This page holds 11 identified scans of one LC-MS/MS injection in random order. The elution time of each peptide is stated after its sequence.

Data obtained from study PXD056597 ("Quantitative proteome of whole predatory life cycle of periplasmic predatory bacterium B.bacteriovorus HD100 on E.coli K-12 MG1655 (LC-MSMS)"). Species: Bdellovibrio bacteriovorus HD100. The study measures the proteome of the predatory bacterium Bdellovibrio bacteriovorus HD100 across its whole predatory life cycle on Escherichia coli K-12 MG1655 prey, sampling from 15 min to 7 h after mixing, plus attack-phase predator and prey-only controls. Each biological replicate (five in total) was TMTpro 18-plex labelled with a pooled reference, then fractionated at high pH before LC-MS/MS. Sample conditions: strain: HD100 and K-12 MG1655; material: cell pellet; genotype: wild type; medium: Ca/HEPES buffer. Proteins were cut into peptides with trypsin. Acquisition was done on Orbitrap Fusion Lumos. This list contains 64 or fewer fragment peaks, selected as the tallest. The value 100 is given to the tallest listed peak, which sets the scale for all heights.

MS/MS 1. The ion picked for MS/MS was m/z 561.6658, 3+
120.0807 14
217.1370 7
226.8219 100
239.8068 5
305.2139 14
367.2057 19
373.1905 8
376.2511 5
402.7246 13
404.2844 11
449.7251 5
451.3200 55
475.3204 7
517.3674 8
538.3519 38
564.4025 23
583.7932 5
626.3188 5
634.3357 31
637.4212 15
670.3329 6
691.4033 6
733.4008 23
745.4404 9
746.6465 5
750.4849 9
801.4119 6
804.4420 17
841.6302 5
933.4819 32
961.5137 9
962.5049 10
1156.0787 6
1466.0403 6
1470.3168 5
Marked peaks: y1 +K[TMTpro] = 451.32; y2 +S = 538.35; y3 +V = 637.42; b3 +[TMTpro]-EAE = 634.34; b4 +V = 733.40; b5 +A = 804.44; b6 +E = 933.48; whole tag = 305.21
Candidates, best first:
1) [TMTpro]-EAEVAELVSK[TMTpro] (confidence 98%)
Recorded at 69.7 min

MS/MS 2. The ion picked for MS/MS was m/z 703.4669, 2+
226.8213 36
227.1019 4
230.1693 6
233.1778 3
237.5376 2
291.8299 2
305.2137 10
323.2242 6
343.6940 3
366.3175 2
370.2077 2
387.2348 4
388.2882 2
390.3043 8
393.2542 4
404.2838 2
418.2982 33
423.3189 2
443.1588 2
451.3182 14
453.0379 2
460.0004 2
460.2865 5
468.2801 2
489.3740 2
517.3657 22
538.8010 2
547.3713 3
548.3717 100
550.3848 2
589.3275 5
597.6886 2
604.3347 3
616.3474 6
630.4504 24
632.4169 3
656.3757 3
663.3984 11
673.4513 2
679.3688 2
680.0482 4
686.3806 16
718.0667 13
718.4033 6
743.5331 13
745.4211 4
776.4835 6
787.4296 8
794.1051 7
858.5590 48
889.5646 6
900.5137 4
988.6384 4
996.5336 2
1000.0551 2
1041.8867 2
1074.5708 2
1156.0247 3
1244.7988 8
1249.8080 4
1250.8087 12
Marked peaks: y1 +K[TMTpro] = 451.32; y2 +P = 548.37; y3 +D = 663.40; y4 +I = 776.48; y5 +L = 889.56; y6 +V = 988.64; b1 +[TMTpro]-L = 418.30; b2 +V = 517.37; b3 +L = 630.45; b4 +I = 743.53; b5 +D = 858.56; a1 = 390.30; a2 = 489.37; whole tag = 305.21
Candidates, best first:
1) [TMTpro]-LVLIDPK[TMTpro] (confidence 99%)
Recorded at 79.0 min

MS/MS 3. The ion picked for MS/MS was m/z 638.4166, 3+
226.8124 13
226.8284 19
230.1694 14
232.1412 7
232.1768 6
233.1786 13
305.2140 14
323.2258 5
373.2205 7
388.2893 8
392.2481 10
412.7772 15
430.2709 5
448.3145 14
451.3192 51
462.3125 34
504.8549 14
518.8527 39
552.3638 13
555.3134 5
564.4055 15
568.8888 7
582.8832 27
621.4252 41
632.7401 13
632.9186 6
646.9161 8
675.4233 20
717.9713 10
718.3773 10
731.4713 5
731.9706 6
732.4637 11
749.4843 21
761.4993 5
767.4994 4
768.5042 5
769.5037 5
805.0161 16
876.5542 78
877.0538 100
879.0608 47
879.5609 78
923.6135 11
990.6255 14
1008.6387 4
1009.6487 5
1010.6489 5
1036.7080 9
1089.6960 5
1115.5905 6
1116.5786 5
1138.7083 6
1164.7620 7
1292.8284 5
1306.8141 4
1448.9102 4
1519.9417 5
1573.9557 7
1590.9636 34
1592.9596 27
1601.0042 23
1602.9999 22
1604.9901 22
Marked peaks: y1 +K[TMTpro] = 451.32; y2 +L = 564.41; y3 +G = 621.43; y4 +Q = 749.48; y6 +IQ = 990.63; y7 +V = 1089.70; y8(2+) +K[TMTpro] = 761.50; b1 +[TMTpro]-S = 392.25; b2(2+) +K[TMTpro] = 412.78; b3 +V = 923.61; b3(2+) = 462.31; b4 +I = 1036.71; b4(2+) = 518.85; b5 +Q = 1164.76; b5(2+) = 582.88; b6 +Q = 1292.83; b6(2+) = 646.92; b7(2+) +G = 675.42; b8(2+) +L = 731.97; y4-18 = 731.47; y4-17 = 732.46; precursor-17(3+) = 632.74; whole tag = 305.21
Candidates, best first:
1) [TMTpro]-SK[TMTpro]VIQQGLK[TMTpro] (confidence 99%)
Recorded at 53.5 min

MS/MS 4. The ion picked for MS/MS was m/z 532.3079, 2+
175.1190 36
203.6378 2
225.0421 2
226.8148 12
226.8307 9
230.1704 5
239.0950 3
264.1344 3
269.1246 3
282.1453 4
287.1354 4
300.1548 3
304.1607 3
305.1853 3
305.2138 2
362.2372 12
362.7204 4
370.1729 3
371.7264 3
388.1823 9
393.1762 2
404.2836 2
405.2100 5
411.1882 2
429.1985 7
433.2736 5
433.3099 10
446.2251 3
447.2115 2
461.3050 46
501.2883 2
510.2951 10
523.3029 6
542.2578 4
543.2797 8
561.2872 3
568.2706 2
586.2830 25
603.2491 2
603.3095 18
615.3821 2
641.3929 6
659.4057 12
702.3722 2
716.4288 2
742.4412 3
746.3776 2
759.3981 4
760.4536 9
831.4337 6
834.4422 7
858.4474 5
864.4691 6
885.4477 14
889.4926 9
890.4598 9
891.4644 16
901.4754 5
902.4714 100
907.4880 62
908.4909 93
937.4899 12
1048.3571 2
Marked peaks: y1 +R = 175.12; y2 +E = 304.16; y3 +T = 405.21; y5 +PT = 603.31; y6 +V = 702.37; b1 +[TMTpro]-G = 362.24; b2 +V = 461.31; b4 +PT = 659.41; b5 +T = 760.45; b6 +E = 889.49; y2-17 = 287.14; y3-17 = 388.18; y5-17 = 586.28; b4-18 = 641.39; b5-18 = 742.44; a2 = 433.31; precursor-18(2+) = 523.30; internal-PTT-18 = 282.15; internal-PTT = 300.15; internal-PTTE = 429.20; whole tag = 305.21
Candidates, best first:
1) [TMTpro]-GVPTTER (confidence 98%)
Recorded at 32.2 min

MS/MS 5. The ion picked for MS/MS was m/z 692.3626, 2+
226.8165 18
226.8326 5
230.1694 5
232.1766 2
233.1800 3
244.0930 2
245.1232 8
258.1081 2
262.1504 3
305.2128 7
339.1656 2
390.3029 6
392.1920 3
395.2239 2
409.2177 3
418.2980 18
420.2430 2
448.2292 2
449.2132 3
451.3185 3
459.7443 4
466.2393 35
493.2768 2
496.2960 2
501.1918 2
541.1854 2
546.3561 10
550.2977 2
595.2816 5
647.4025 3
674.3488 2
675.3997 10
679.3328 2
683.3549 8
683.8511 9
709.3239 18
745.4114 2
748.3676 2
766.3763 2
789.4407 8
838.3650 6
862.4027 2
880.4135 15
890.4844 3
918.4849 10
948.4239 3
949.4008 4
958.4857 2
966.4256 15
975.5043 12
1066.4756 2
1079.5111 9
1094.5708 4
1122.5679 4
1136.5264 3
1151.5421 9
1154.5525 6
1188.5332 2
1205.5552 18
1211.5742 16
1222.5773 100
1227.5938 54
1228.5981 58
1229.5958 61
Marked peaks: y2 +SR = 262.15; y3 +F = 409.22; y4 +G = 466.24; y5 +E = 595.28; y6 +N = 709.32; y7 +E = 838.37; y8 +Q = 966.43; b1 +[TMTpro]-L = 418.30; b2 +Q = 546.36; b3 +E = 675.40; b4 +N = 789.44; b5 +E = 918.48; b6 +G = 975.50; b7 +F = 1122.57; y2-17 = 245.12; y3-17 = 392.19; y4-18 = 448.23; y4-17 = 449.21; y8-17 = 949.40; b6-17 = 958.49; a1 = 390.30; a3 = 647.40; a5 = 890.48; a7 = 1094.57; precursor-18(2+) = 683.35; precursor-17(2+) = 683.85; internal-QENE = 501.19; whole tag = 305.21
Candidates, best first:
1) [TMTpro]-LQENEGFSR (confidence 99%)
Recorded at 46.1 min

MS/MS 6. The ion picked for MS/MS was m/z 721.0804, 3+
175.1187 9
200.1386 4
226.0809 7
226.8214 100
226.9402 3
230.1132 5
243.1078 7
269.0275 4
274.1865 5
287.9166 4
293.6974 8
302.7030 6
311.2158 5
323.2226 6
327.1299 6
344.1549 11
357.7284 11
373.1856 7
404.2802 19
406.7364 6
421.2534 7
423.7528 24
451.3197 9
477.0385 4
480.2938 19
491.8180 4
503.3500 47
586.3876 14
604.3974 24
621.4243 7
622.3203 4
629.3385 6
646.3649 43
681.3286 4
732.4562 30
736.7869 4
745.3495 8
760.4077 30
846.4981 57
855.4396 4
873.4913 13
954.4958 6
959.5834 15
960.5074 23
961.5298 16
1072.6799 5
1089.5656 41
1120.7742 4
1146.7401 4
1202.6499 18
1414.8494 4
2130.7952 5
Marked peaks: y1 +R = 175.12; y2 +V = 274.19; y3 +F = 421.25; y5 +PQ = 646.36; y6 +N = 760.41; y7 +L = 873.49; y9 +ES = 1089.57; y10 +L = 1202.65; b1 +[TMTpro]-V = 404.28; b2 +V = 503.35; b3 +T = 604.40; b4 +Q = 732.46; b5 +N = 846.50; b6 +L = 959.58; y5-17 = 629.34; b3-18 = 586.39; internal-TQ = 230.11; internal-QN = 243.11; internal-TQN = 344.15; internal-PQF = 373.19
Candidates, best first:
1) [TMTpro]-VVTQNLLESLNPQFVR (confidence 99%)
Recorded at 87.5 min

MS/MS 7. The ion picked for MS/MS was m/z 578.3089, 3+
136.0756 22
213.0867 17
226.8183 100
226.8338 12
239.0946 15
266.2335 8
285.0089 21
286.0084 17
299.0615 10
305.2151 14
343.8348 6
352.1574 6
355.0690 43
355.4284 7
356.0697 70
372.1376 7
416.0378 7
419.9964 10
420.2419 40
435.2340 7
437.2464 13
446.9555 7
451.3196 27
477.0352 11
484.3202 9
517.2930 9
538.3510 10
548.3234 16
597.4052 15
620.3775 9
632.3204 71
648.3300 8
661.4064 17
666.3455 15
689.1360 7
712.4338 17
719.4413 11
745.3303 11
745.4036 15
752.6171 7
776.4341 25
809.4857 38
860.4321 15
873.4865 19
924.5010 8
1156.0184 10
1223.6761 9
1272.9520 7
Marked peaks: y3 +M[Oxidation]LR = 435.23; y4 +L = 548.32; y5 +L = 661.41; y6 +D = 776.43; y7 +P = 873.49; y7(2+) = 437.25; b1 +[TMTpro]-D = 420.24; b2 +P = 517.29; b3 +D = 632.32; b4 +L = 745.40; b5 +D = 860.43; y5-64 = 597.41; y6-64 = 712.43; y7-64 = 809.49; whole tag = 305.22
Candidates, best first:
1) [TMTpro]-DPDLDPDLLM[Oxidation]LR (confidence 99%)
Recorded at 80.2 min

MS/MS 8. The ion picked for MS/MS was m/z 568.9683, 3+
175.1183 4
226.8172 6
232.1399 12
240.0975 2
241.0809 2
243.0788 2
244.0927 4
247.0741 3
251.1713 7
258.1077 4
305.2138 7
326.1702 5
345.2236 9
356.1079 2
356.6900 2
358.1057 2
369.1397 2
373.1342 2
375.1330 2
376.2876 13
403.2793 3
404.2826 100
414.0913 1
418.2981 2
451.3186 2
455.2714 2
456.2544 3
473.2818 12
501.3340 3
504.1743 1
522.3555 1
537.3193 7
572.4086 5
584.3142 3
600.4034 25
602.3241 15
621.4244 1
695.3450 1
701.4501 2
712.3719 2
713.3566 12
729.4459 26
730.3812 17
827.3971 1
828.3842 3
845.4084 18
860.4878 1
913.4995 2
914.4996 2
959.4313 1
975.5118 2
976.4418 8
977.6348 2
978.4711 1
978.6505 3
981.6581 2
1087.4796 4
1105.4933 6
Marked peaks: y1 +R = 175.12; y2 +G = 232.14; y3 +I = 345.22; y4 +Q = 473.28; y5 +E = 602.32; y6 +Q = 730.38; y7 +D = 845.41; y8 +M = 976.44; y9 +E = 1105.49; b1 +[TMTpro]-V = 404.28; b2 +P = 501.33; b3 +V = 600.40; b4 +E = 729.45; b5 +M = 860.49; b6 +D = 975.51; y4-18 = 455.27; y4-17 = 456.25; y5-18 = 584.31; y6-18 = 712.37; y6-17 = 713.36; y6-18(2+) = 356.69; y7-18 = 827.40; y7-17 = 828.38; y8-17 = 959.43; y9-18 = 1087.48; a1 = 376.29; a3 = 572.41; a4 = 701.45; internal-QE-18 = 240.10; internal-DQ = 244.09; internal-MD = 247.07; internal-QE = 258.11; internal-PVE = 326.17; internal-DQE = 373.13; internal-MDQ = 375.13; internal-EMDQ = 504.17; whole tag = 305.21
Candidates, best first:
1) [TMTpro]-VPVEMDQEQIGR (confidence 99%)
Recorded at 59.2 min

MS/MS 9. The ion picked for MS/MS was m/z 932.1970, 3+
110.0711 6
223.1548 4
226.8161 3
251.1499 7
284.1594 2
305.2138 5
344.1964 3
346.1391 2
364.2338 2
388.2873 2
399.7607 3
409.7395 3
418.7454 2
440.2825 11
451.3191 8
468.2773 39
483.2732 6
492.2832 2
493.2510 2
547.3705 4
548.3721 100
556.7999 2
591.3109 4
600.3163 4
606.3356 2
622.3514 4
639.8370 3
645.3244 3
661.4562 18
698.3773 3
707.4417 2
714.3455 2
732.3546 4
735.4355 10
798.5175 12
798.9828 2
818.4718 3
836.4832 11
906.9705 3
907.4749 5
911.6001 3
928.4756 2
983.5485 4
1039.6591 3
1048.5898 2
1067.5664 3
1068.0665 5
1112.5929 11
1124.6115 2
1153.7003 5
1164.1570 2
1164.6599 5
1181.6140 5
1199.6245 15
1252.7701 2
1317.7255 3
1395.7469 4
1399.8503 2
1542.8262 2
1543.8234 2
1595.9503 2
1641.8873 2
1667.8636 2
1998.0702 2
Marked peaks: y1 +K[TMTpro] = 451.32; y2 +P = 548.37; y3 +L = 661.46; y4 +H = 798.52; y4(2+) = 399.76; y5 +I = 911.60; y7 +GA = 1039.66; y8 +N = 1153.70; y9 +V = 1252.77; y12 +PVF = 1595.95; y19(2+) = 1164.16; b1 +[TMTpro]-Y = 468.28; b3 +PG = 622.35; b4 +L = 735.44; b5 +T = 836.48; b6 +F = 983.55; b7 +E = 1112.59; b8 +S = 1199.62; b10 +PV = 1395.75; b11 +F = 1542.83; b12 +V = 1641.89; b17(2+) = 1067.57; b5-18 = 818.47; b8-18 = 1181.61; a1 = 440.28; a4 = 707.44; internal-IH-28 = 223.15; internal-IH = 251.15; internal-SPV = 284.16; internal-PVF = 344.20; internal-IHL = 364.23; internal-PGLTFE = 645.32; immonium H = 110.07; whole tag = 305.21; b17(2+) iso1 = 1068.07; y19(2+) iso1 = 1164.66; b11 iso1 = 1543.82
Candidates, best first:
1) [TMTpro]-YPGLTFESPVFVNGAIHLPK[TMTpro] (confidence 99%)
Recorded at 87.6 min

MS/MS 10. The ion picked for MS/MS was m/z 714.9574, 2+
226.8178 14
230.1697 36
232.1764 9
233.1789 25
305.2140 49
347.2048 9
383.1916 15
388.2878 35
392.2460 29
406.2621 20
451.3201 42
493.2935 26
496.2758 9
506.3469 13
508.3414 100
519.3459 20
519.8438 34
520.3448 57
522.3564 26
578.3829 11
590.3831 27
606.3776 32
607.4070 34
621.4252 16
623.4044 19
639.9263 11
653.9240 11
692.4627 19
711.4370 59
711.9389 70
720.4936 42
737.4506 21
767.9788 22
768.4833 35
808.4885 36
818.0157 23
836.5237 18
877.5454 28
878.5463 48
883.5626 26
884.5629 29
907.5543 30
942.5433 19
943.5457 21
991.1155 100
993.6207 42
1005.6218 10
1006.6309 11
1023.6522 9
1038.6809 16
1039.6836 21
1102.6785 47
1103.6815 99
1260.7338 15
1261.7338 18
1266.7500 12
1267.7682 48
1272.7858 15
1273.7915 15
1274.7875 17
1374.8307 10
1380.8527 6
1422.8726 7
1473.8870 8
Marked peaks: y1 +K[TMTpro] = 451.32; y2 +A = 522.36; y3 +V = 621.43; y4 +A = 692.46; y7 +IAF = 1023.65; b1 +[TMTpro]-T = 406.26; b2 +I = 519.35; b3 +A = 590.38; b4 +F = 737.45; b5 +A = 808.49; b6 +V = 907.55; y7-17 = 1006.63; whole tag = 305.21
Candidates, best first:
1) [TMTpro]-TIAFAVAK[TMTpro] (confidence 99%)
Likely co-fragmented peptide: [TMTpro]-STLK[TMTpro]PGLDLVGK[TMTpro] (3+), giving b2 = 493.29; y2 = 508.34; b3 = 606.38; y3 = 607.41; y4 = 720.49; y7 = 1005.62; b4 = 1038.68; y8 = 1102.68
Recorded at 71.0 min

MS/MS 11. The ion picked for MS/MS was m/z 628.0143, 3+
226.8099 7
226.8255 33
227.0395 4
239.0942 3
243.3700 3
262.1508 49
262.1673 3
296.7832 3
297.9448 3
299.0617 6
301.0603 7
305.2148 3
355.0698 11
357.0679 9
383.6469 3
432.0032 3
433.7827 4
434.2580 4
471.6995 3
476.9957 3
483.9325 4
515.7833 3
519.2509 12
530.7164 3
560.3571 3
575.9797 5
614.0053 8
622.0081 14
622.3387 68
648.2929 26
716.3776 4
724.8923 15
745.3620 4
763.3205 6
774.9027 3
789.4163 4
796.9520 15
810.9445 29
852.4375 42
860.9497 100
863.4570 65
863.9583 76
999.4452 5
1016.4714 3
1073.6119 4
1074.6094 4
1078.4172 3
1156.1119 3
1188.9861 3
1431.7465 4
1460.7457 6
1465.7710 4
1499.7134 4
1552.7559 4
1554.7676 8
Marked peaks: y2 +SR = 262.15; y4 +QE = 519.25; y5 +E = 648.29; y6 +D = 763.32; y8 +PR = 1016.47; y9(2+) +K[TMTpro] = 724.89; b1 +[TMTpro]-E = 434.26; b2(2+) +K[TMTpro] = 433.78; b4(2+) +PR = 560.36; b8(2+) = 810.94; y8-17 = 999.45; y9-17 = 1431.75; y9-17(2+) = 716.38; precursor-18(3+) = 622.01; precursor-17(3+) = 622.34; whole tag = 305.21
Candidates, best first:
1) [TMTpro]-EK[TMTpro]PRDEQESR (confidence 99%)
Recorded at 26.0 min